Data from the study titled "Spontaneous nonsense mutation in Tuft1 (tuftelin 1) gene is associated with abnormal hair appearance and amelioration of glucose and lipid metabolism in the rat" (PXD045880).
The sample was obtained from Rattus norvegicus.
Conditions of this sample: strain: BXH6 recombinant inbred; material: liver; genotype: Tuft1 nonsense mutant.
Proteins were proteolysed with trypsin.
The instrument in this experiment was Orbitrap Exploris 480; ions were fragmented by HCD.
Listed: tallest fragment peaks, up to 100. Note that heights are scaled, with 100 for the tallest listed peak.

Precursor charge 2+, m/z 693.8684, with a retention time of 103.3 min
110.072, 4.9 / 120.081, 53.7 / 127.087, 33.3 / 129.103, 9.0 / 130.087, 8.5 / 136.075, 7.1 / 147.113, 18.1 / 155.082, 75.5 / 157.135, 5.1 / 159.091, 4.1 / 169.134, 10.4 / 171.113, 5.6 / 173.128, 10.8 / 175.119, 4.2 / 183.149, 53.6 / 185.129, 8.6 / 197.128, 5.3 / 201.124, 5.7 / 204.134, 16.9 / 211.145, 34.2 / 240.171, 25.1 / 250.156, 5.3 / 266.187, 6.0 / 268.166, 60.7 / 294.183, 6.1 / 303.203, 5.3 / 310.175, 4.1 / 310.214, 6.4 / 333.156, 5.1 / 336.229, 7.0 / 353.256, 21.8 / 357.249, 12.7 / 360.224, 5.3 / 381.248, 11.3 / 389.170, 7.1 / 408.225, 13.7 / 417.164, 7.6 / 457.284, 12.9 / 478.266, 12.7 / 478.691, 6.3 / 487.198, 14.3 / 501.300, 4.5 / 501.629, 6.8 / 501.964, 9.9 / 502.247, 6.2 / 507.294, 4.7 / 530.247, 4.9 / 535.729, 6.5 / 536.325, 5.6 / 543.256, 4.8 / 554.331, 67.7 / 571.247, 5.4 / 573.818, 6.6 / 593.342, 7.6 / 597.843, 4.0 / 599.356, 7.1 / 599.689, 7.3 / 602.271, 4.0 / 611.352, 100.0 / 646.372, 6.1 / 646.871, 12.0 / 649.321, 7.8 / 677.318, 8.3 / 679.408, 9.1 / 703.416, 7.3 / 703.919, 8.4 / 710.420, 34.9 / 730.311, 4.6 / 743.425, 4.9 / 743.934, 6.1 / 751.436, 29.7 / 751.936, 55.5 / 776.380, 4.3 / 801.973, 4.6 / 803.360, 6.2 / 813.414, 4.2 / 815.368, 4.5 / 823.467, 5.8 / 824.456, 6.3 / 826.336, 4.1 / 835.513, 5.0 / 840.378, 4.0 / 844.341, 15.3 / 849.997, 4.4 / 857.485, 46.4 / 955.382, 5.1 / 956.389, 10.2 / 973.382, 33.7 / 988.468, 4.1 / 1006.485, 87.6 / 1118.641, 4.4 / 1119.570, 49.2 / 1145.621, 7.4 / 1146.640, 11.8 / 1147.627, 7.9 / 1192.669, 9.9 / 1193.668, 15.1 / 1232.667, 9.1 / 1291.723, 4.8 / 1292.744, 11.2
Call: GPILC(mmts)FVGPPGVGK
Confidence in the match: 99%
Elemental formula: C64H103N15O15S2
Calculated mass: 1385.7199 Da
Mass error: +1.7 ppm
Protein match: Lon protease homolog 2, peroxisomal (Lonp2, Q3MIB4)
Position in protein: 368-381
Precursor neutral mass: 1385.722 Da
Residues the ladder does not order: G1-P2
Interpreted peaks: 147.113 y1, 204.134 y2, 303.203 y3, 360.224 y4, 554.331 y6, 611.352 y7, 710.420 y8, 857.485 y9, 1006.485 y10, 1119.570 y11, 155.082 b2, 268.166 b3, 381.248 b4, 530.247 b5, 677.318 b6, 776.380 b7, 129.103 y1-H2O, 130.087 y1-NH3, 250.156 b3-H2O, 127.087 a2, 240.171 a3, 353.256 a4, 649.321 a6, 183.149 int PI-CO, 211.145 int PI, 408.225 int PPGVG, 120.081 Imm-F